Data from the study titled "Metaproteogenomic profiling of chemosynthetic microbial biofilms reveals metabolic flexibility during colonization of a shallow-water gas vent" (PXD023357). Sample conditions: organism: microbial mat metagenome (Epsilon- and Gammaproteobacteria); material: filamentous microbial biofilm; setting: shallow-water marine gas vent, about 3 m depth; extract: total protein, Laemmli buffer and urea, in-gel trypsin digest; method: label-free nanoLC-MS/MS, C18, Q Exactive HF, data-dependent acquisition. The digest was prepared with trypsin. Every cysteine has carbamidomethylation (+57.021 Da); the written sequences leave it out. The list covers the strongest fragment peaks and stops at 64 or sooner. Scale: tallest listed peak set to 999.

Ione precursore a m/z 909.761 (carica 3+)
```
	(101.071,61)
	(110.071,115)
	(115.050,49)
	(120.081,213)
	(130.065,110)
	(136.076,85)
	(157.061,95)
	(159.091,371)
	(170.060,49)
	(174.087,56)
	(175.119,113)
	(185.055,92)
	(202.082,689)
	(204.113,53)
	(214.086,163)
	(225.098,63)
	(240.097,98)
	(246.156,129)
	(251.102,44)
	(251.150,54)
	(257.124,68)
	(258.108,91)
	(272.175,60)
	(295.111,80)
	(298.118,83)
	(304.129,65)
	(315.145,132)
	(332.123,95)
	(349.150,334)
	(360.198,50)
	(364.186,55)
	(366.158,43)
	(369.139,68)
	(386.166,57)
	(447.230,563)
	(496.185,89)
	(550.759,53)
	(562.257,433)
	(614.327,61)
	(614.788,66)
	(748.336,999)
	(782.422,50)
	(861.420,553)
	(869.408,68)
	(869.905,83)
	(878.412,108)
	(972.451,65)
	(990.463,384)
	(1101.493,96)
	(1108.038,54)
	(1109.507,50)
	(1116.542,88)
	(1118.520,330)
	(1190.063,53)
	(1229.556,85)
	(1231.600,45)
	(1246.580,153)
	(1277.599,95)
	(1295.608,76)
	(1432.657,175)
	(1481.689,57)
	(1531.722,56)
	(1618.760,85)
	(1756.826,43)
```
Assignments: immonium Q at 101.071 | immonium H at 110.071 | immonium F at 120.081 | immonium Y at 136.076 | immonium W at 159.091 | a2 at 174.087 | y1 at 175.119 | b2-NH3 at 185.055 | b2 at 202.082 | HS internal at 225.098 | QE-H2O internal at 240.097 | y2 at 246.156 | SY internal at 251.102 | IH internal at 251.150 | QQ internal at 257.124 | QE internal at 258.108 | FM[Oxidation] internal at 295.111 | WQ internal at 315.145 | b3-NH3 at 332.123 | b3 at 349.150 | y3 at 360.198 | SYL internal at 364.186 | y6-NH3++ at 366.158 | QQE internal at 386.166 | y4 at 447.230 | b4 at 496.185 | y9-H2O++ at 550.759 | y5 at 562.257 | y10-H2O++ at 614.788 | y6 at 748.336 | y7 at 861.420 | b14++ at 869.408 | y14-NH3++ at 869.905 | y14++ at 878.412 | b8 at 972.451 | y8 at 990.463 | y9-NH3 at 1101.493 | y18-NH3++ at 1108.038 | b9 at 1109.507 | y18++ at 1116.542 | y9 at 1118.520 | y19++ at 1190.063 | y10-NH3 at 1229.556 | y10 at 1246.580 | b11-H2O at 1277.599 | b11 at 1295.608 | y11 at 1432.657 | b12 at 1481.689 | y12 at 1531.722 | y13 at 1618.760
Best candidate: SNFM[Oxidation]SYLIHSVWQQEIWDSNAR
Confidence: 99%
Formula: C122H175N33O37S; Theoretical neutral mass: 2726.2547 Da; Backbone bonds with an ion: 17 of 21; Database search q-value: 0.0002